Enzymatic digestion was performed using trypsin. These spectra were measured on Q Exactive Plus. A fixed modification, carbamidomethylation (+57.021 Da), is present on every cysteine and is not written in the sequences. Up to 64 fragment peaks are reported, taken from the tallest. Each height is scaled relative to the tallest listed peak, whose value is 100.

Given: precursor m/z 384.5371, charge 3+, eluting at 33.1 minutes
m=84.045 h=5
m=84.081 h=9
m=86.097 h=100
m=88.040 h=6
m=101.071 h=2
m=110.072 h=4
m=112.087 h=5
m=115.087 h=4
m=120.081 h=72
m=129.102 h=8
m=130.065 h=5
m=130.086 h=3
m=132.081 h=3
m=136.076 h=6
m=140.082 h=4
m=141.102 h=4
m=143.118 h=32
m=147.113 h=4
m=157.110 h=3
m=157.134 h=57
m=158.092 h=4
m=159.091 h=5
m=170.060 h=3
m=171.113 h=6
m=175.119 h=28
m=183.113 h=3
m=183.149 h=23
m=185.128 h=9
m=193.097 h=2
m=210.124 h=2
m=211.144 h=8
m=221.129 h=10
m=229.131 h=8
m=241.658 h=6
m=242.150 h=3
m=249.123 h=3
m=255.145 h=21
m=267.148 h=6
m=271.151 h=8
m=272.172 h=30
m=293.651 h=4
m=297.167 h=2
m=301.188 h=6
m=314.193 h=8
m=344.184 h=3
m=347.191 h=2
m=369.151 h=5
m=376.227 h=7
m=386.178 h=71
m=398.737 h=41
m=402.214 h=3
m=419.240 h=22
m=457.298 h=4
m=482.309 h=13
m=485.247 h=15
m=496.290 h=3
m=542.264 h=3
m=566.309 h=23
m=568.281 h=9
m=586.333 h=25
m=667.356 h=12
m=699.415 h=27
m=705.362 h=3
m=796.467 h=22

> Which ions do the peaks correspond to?
m/z 88.04: imm(D)
m/z 112.09: imm(R-17)
m/z 120.08: imm(F)
m/z 157.11: y1-18
m/z 158.09: y1-17
m/z 175.12: y1
m/z 210.12: y3(2+)
m/z 255.15: y2-17
m/z 271.15: b2
m/z 272.17: y2
m/z 293.65: b5(2+)
m/z 369.15: b3-17
m/z 386.18: b3
m/z 402.21: y3-17
m/z 419.24: y3
m/z 485.25: b4
m/z 566.31: y4
m/z 568.28: b5-18
m/z 667.36: y5

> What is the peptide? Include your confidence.
RNDVTFFPR, probability 99%

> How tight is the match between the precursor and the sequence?
Computed m/z 384.5367, giving +1.0 ppm error.